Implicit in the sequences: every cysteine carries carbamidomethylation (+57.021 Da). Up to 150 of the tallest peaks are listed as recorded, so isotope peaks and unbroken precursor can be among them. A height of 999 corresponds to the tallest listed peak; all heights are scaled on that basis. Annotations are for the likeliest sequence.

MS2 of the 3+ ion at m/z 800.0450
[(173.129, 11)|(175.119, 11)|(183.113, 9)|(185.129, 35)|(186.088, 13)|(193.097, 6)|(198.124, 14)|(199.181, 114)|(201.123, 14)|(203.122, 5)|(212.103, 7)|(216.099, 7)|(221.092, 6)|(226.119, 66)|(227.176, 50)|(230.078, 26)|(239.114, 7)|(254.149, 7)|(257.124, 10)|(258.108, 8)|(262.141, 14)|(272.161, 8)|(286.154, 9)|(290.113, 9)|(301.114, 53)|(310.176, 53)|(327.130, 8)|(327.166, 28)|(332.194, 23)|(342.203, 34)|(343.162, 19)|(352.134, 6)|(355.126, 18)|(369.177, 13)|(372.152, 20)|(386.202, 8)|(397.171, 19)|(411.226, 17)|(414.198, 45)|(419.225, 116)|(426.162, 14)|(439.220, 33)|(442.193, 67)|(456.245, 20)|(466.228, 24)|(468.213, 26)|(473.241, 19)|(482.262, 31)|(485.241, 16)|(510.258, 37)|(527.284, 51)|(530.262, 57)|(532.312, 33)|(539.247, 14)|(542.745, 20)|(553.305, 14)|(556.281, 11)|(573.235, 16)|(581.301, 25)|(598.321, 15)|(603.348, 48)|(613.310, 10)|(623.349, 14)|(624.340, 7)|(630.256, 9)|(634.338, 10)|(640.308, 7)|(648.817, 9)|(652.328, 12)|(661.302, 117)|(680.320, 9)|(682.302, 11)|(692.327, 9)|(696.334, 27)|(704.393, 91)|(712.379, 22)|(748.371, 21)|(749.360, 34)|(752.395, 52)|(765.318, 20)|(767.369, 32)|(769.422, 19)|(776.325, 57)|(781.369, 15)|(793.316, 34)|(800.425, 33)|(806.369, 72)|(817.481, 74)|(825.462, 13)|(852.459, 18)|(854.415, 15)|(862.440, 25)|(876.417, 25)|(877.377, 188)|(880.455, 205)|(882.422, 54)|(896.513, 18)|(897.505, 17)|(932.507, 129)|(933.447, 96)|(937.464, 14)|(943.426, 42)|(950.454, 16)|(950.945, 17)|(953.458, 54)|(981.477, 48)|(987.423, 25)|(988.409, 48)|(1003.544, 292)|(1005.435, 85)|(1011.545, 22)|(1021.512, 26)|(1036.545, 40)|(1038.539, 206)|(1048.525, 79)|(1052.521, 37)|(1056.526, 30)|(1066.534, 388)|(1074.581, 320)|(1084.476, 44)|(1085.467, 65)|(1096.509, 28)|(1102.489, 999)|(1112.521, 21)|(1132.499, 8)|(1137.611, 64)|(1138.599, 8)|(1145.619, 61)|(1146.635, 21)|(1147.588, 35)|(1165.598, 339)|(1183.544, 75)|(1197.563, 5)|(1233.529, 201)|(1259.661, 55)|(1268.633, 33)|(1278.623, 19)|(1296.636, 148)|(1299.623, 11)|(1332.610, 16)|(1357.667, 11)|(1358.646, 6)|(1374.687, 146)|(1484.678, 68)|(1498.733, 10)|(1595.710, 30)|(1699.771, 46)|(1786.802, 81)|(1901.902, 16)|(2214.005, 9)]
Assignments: 310.18: y_2 +YK, 473.24: y_3 +Y, 530.26: y_4 +G, 661.30: y_5 +M, 776.33: y_6 +D, 877.38: y_7 +T, 1005.44: y_8 +Q, 1102.49: y_9 +P, 1233.53: y_10 +M, 1332.61: y_11 +V, 2214.01: y_18, 185.13: b_2 +LA, 272.16: b_3 +S, 623.35: b_6 +LTH, 752.40: b_7 +E, 880.46: b_8 +Q, 1066.53: b_9 +W, 1165.60: b_10 +V, 1296.64: b_11 +M, 257.12: y_4-NH3++, 987.42: y_8-H2O, 988.41: y_8-NH3, 1084.48: y_9-H2O, 1085.47: y_9-NH3, 542.75: y_9-H2O++, 254.15: b_3-H2O, 862.44: b_8-H2O, 1048.53: b_9-H2O, 1147.59: b_10-H2O, 1278.62: b_11-H2O, 640.31: b_11-NH3++, 852.46: a_8, 1038.54: a_9, 1137.61: a_10, 173.13: SL-CO internal, 183.11: SL-H2O internal, 193.10: GY-CO internal, 198.12: PQ-CO internal, 201.12: SL internal, 221.09: GY internal, 226.12: PQ internal, 239.11: TH internal, 258.11: EQ internal, 286.15: WV internal, 327.17: PQT internal, 352.13: MGY internal, 442.19: PQTD internal, 573.24: PQTDM internal, 630.26: PQTDMG internal
Ranking:
* LASLTHEQWVMPQTDMGYYK	firm, 99%
Mods: none
Calculated monoisotopic mass: 2397.1133 Da
Share of listed intensity explained: 52%
Bond coverage: 15 of 19
Stretches of unproven order: L1-A2, L4-H6, Y19-K20

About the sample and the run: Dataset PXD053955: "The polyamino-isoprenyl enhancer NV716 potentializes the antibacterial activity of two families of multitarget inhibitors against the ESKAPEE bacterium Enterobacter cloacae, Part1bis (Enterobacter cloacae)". organism=Enterobacter cloacae. Enzyme: trypsin. MS instrument: Q Exactive Plus. Where isotope peaks gave a fragment's charge, it was converted to its singly charged m/z.